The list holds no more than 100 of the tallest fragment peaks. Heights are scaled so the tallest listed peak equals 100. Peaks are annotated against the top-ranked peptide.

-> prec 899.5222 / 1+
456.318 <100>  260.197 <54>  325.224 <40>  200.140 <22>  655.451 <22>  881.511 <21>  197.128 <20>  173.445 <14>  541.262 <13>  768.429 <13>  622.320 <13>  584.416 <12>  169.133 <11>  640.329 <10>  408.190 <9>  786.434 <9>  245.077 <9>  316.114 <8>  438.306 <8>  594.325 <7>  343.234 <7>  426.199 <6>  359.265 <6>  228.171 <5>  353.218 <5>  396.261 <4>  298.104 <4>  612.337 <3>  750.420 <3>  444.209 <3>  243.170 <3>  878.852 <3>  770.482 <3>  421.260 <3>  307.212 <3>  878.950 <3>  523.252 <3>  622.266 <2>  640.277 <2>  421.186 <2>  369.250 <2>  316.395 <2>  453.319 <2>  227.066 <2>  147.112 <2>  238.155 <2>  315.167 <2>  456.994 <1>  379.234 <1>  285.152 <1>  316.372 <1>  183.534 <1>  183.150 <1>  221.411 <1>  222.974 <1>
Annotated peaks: 169.133 int PV-CO; 197.128 int PV; 200.140 int AK; 228.171 int VK; 245.077 b2; 260.197 y2; 315.167 int DAK; 316.114 b3; 325.224 int KPV; 359.265 y3; 396.261 int AKPV; 426.199 b4-H2O; 438.306 y4-H2O; 444.209 b4; 453.319 int KPVK; 456.318 y4; 523.252 b5-H2O; 541.262 b5; 584.416 y5; 612.337 a6; 622.320 b6-H2O; 640.329 b6; 655.451 y6; 750.420 b7-H2O; 768.429 b7; 770.482 y7; 881.511 precursor-H2O
Ranked matches: {"EDAKPVKI": 0.99}
Modified residues: none
Monoisotopic mass: 898.5124 Da
Mass error: +2.8 ppm
Explained intensity: 81%

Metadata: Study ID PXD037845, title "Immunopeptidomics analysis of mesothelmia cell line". The sample under study is from Homo sapiens. A protease was not used on the sample before the peptides were measured. Spectrometer: Orbitrap Fusion.